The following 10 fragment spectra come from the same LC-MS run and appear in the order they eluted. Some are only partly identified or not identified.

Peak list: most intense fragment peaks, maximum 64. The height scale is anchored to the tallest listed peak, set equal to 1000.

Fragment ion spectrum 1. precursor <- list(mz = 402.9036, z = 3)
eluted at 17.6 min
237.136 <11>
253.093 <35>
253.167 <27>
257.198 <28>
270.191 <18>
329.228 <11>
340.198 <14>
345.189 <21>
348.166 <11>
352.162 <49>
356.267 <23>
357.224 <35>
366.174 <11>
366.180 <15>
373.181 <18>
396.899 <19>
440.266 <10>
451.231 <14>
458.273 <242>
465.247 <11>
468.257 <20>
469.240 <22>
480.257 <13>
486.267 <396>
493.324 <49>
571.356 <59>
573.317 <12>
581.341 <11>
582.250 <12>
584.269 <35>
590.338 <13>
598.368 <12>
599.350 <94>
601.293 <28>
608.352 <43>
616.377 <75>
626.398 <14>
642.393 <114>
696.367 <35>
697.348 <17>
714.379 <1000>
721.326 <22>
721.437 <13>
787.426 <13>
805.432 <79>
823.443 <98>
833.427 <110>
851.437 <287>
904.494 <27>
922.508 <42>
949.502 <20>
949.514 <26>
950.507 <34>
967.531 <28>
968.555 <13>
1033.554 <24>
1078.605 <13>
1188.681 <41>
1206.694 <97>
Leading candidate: no reliable match

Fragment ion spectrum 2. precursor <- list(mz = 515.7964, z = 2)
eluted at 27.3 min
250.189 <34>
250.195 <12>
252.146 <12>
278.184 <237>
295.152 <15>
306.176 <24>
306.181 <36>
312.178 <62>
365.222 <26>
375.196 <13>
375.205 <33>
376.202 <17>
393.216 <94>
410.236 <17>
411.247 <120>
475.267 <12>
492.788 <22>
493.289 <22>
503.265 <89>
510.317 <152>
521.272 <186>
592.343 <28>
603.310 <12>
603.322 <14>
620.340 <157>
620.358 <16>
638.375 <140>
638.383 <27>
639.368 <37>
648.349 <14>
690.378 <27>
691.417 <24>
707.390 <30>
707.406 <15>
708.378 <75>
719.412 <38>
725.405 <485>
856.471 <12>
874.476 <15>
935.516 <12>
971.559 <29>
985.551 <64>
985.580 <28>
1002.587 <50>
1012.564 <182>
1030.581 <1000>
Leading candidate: not identified

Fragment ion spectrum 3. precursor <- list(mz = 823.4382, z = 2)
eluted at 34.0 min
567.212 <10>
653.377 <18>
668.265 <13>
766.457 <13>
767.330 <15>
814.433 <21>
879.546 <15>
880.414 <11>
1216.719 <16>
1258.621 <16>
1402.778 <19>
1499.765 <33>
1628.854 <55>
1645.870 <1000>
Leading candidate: no reliable match

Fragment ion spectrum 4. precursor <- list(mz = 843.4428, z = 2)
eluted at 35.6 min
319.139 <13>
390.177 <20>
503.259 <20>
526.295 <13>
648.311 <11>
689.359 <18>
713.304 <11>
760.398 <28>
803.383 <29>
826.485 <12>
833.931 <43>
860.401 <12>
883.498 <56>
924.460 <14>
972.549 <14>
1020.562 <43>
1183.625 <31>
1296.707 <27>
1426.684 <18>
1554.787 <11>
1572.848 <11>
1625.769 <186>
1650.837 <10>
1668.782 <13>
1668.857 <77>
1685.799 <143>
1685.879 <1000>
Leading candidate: no peptide assigned

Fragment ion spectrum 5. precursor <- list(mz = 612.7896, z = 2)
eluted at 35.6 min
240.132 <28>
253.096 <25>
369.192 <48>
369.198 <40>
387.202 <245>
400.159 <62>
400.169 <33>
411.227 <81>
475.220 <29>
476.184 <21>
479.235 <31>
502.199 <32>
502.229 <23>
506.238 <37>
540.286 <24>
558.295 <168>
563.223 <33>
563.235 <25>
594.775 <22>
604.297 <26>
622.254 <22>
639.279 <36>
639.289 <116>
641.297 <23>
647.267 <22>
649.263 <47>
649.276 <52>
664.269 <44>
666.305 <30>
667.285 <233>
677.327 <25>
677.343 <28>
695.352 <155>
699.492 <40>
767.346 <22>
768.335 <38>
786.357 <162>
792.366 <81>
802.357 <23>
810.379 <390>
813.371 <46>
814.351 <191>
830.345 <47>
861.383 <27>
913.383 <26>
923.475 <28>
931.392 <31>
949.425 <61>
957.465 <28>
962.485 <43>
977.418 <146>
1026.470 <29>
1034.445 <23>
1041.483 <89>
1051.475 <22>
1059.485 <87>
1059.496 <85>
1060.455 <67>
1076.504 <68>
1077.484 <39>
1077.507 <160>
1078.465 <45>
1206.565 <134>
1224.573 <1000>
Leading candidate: unidentified

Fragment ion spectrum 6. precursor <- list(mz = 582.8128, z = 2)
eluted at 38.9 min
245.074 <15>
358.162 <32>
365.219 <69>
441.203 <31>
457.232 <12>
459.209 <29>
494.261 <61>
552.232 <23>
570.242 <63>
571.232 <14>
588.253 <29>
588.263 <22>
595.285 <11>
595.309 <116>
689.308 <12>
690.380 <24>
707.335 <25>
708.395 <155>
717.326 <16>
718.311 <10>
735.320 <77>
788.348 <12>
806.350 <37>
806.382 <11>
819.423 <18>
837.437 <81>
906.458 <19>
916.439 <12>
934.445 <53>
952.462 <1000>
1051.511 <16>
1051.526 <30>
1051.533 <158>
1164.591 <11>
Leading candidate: no reliable match

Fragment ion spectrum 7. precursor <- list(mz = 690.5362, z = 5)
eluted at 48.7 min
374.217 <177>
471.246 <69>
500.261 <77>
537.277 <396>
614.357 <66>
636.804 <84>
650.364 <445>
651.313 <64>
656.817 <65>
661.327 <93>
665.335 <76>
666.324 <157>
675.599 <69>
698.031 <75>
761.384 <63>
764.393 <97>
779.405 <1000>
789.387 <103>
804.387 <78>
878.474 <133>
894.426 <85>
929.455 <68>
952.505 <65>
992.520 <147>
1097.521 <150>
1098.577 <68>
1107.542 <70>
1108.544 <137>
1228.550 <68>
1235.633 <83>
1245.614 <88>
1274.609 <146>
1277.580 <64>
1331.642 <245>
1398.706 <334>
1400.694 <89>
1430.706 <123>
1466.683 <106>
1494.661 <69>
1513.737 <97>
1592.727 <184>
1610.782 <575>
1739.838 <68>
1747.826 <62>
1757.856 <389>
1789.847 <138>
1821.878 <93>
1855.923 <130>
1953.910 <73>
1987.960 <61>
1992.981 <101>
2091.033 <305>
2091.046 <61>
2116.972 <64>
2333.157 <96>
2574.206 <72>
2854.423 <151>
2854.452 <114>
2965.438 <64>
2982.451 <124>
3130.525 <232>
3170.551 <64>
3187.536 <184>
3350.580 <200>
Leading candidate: NM(ox)GFEGVHLDIEPHVFPDYKDNVELYAQR (0.99)
Molecular formula: C155H226N40O48S; Share of listed intensity explained: 59%; Bonds covered: 19 of 28; Residues whose order the peaks leave open: N1-M2, F4-E5, G6-D10, I11-E12, A27-R29
Marked peaks:
374.217	y3
537.277	y4
650.364	y5
779.405	y6
878.474	y7
992.520	y8
1107.542	y9
1235.633	y10
1398.706	y11
1513.737	y12
1610.782	y13
1757.856	y14
665.335	y16^3
2091.033	y17
2333.157	y19
2854.423	y24
3130.525	y26
3187.536	y27
1592.727	b14
761.384	y6-H2O
1739.838	y14-H2O
2965.438	y25-H2O
3170.551	y27-NH3
1277.580	b22-NH3^2
471.246	int(LDIE)

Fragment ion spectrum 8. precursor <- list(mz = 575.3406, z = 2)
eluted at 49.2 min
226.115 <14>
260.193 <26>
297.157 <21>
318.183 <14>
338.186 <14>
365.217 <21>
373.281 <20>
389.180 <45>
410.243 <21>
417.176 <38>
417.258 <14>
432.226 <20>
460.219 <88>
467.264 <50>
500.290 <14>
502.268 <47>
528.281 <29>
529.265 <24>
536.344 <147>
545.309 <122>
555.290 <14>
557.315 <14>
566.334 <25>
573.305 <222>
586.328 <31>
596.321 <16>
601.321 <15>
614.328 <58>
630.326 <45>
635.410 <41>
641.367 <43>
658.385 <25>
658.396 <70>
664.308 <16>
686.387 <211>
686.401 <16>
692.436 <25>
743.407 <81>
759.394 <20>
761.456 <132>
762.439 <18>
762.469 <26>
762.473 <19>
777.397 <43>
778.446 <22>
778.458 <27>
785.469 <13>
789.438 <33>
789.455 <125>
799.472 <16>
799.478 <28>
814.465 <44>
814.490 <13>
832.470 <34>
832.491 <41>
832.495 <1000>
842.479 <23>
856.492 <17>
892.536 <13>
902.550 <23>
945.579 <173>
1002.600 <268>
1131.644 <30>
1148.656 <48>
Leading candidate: unknown

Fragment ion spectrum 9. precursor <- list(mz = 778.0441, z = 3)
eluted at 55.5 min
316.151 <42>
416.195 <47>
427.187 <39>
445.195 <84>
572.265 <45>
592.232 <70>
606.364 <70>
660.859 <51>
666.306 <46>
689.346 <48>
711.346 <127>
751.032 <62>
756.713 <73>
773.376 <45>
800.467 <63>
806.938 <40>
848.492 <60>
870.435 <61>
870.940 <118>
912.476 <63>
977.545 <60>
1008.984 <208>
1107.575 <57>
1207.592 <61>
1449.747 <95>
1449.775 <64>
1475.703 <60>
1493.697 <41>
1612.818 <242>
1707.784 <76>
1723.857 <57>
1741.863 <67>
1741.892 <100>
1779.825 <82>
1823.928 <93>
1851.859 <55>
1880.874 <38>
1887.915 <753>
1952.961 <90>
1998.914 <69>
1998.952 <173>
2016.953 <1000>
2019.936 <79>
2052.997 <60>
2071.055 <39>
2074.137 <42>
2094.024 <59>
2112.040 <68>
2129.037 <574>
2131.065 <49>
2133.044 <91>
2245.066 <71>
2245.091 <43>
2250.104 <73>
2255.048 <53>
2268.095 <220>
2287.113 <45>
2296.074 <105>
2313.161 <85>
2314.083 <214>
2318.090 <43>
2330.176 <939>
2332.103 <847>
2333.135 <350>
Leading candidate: not identified

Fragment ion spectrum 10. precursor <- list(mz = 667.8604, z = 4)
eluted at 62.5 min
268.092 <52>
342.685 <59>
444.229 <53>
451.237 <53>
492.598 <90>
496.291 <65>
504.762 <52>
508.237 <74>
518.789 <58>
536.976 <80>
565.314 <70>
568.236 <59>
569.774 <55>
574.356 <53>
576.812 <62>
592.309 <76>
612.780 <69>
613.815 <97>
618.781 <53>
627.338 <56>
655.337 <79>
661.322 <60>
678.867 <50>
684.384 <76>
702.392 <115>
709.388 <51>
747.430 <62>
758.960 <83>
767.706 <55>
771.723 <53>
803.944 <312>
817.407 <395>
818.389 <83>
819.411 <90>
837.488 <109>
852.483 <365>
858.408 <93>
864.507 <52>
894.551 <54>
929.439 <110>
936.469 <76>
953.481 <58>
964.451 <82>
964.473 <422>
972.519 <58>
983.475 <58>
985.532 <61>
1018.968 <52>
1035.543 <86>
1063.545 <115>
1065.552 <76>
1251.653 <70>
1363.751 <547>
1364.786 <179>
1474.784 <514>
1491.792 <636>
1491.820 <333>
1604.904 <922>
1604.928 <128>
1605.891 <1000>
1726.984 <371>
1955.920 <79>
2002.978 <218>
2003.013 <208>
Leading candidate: unassigned
Part of the spectrum fits: KAVNTSTDFVIQLDNAIKNSYVVK, charge 4, m/z 667.61; its peaks: y6 709.388, b8 817.407, y7 837.488, b9 964.473, b10 1063.545, y12 1363.751, y13 1491.820, y14 1604.904

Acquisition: Sample species: Chryseobacterium nematophagum. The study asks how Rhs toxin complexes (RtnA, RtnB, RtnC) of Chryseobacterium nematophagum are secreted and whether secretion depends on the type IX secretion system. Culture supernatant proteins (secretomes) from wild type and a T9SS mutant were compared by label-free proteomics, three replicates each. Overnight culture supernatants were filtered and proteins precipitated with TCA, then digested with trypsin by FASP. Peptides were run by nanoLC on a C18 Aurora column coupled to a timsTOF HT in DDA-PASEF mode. Sample conditions: material: culture supernatant (secreted proteins); genotype: wild type; time: overnight culture; extract: TCA precipitation. Digestion: trypsin. The measurements were made on timsTOF HT.